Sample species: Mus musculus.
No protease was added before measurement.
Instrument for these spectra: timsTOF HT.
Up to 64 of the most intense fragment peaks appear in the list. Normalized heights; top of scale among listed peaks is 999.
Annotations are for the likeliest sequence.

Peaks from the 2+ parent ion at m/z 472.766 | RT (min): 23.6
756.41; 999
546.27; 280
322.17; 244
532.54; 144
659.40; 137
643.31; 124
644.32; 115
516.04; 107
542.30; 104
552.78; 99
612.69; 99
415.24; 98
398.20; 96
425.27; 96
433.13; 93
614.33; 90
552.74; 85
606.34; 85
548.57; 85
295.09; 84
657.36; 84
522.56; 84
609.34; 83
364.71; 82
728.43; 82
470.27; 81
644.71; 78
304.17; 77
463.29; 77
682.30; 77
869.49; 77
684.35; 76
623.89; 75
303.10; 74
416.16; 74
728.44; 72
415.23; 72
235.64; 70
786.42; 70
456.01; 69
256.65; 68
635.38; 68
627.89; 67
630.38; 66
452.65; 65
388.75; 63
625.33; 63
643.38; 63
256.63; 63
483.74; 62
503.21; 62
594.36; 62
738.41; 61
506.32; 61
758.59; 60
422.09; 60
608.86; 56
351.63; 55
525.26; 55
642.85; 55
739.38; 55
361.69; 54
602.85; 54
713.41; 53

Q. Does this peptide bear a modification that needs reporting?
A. No, nothing to report.

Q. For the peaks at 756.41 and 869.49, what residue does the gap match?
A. A residue mass of 113.08, that of leucine or isoleucine (L/I), matches the observed gap of 113.08.

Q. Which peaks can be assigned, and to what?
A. 415.23 = b4 | 546.27 = b5 +M | 322.17 = b6²⁺ +P | 756.41 = b7 +L | 869.49 = b8 +I | 398.20 = b4-NH3 | 739.38 = b7-NH3

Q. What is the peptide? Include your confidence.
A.
1. TGQKMPLIG, 99%

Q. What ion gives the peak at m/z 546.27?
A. mz=546.27; ion=b5; description=the first 5 residues (TGQKM), charge 1+